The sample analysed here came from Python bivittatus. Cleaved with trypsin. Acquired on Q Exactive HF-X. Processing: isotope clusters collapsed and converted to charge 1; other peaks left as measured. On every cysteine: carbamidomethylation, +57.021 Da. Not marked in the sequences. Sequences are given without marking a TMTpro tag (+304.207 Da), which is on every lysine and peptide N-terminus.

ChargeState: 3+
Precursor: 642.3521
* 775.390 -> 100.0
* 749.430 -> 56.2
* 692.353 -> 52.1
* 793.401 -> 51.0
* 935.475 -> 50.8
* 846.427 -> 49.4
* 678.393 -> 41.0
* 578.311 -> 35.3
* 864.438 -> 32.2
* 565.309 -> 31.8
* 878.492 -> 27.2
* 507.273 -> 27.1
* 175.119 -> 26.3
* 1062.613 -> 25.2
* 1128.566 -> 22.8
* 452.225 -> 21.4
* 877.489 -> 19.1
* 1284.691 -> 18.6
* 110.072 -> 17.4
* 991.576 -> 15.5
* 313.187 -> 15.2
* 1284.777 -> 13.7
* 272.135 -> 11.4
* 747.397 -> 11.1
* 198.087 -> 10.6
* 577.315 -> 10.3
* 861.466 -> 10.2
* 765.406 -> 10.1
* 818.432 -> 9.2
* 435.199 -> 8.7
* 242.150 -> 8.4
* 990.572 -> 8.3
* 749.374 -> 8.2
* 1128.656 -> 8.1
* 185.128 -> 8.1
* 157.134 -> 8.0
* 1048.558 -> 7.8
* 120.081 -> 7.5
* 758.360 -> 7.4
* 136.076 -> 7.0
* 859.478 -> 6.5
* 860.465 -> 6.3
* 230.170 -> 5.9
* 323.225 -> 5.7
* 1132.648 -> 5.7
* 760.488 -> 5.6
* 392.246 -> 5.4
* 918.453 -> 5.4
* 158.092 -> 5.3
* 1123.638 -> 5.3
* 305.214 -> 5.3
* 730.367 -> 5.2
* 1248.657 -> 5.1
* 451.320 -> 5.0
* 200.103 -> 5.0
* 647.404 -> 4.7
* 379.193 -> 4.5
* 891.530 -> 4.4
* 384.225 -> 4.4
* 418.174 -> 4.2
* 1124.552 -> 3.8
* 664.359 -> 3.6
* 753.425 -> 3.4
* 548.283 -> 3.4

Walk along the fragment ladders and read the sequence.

The neutral mass calculated from the precursor m/z 642.3521 and charge 3+ is 1924.034 Da.

From a start of water plus a proton (19.018), the y ions read from the C-terminal end:
y1 175.119: +156.101 = R
y3 452.225: +277.106 = a gap that may be N + Y (this step gives no order)
y4 565.309: +113.084 = L/I
y5 678.393: +113.084 = L/I
y6 749.430: +71.037 = A
y7 877.489: +128.059 = Q
y8 990.572: +113.083 = L/I
y10 1132.648: +142.076 = perhaps A + A
From the last y ion to the intact peptide (MH+): 792.39 = a stretch that the mass alone does not identify

Beginning at a proton (1.007), read the b ions from the N-terminus:
b1 392.246: +391.239 = S with the terminal +304.21
b2 507.273: +115.027 = D
b3 578.311: +71.038 = A
b4 692.353: +114.042 = N
b5 793.401: +101.048 = T
b6 864.438: +71.037 = A
b7 935.475: +71.037 = A
b8 1048.558: +113.083 = L/I

Reading, N- to C-terminus: SDANTAALQALL[277.106]R (unresolved stretches are given as masses). Leu and Ile weigh the same, so both are written L.

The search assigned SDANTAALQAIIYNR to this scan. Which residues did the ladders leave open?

277.106: YN, 277.106 by calculation
Whole peptide: calculated 1924.034 Da, measured 1924.034.

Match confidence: confident
Fragment annotation:
- imm. Y, 136.08
- internal AL-CO, 157.13
- y1-NH3, 158.09
- y1, 175.12
- internal AL, 185.13
- internal QA, 200.10
- internal LQ, 242.15
- y2-NH3, 272.14
- whole tag, 305.21
- internal ALQ, 313.19
- internal AALQ, 384.23
- b1, 392.25
- y3-NH3, 435.20
- y3, 452.23
- b2, 507.27
- y4-NH3, 548.28
- y4, 565.31
- b3, 578.31
- a4, 664.36
- y5, 678.39
- b4, 692.35
- y6, 749.43
- a5, 765.41
- b5-H2O, 775.39
- b5, 793.40
- b6-H2O, 846.43
- y7-NH3, 860.47
- b6, 864.44
- y7, 877.49
- b7-NH3, 918.45
- b7, 935.48
- y8, 990.57
- b8, 1048.56
- y10, 1132.65